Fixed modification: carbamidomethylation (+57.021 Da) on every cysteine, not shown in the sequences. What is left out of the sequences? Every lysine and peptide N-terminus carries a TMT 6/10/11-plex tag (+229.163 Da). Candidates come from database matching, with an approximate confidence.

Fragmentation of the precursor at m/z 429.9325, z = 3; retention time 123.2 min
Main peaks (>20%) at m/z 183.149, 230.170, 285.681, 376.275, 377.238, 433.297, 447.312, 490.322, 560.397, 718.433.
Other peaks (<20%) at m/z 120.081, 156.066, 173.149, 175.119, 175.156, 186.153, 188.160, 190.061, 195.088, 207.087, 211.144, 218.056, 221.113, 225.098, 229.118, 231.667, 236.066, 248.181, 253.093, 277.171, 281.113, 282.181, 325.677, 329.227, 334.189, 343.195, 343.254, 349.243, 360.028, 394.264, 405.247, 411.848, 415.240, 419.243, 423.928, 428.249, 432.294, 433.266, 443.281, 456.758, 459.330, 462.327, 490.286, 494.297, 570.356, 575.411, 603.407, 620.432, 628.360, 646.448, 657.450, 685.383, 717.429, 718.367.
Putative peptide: FILDHGK
ID confidence: 0.99
Calculated mass: 1286.7753 Da; Intensity explained: 67%; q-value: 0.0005; Observed mass: 1286.776 Da; Termini: one end was not made by the enzyme; Order not fixed by the main ion series: none
Interpreted peaks: y2 = 433.297; cleaved tag = 230.170; b4 = 718.433; b2 = 490.322; b1 = 377.238; y1 = 376.275; y3++ = 285.681; b3 = 603.407; a1 = 349.243; y3 = 570.356; a2 = 462.327; y4 = 685.383; imm(F) = 120.081; parent-H2O+++ = 423.928; int. DH-CO = 225.098; int. DH = 253.093; b5++ = 428.249; y4-H2O++ = 334.189; int. HG = 195.088; y4++ = 343.195; a3 = 575.411; y3-NH3++ = 277.171; b5-H2O++ = 419.243; b6++ = 456.758; int. LD = 229.118

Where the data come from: The analysed material came from Homo sapiens. Sample details: material: lung tissue; clinical group: never-smoker lung adenocarcinoma without EGFR or ALK alteration; extract: tryptic peptides, high-pH reversed-phase fraction, global proteome; fraction: 21. enzyme=trypsin. Recorded with HCD fragmentation (instrument: Q Exactive).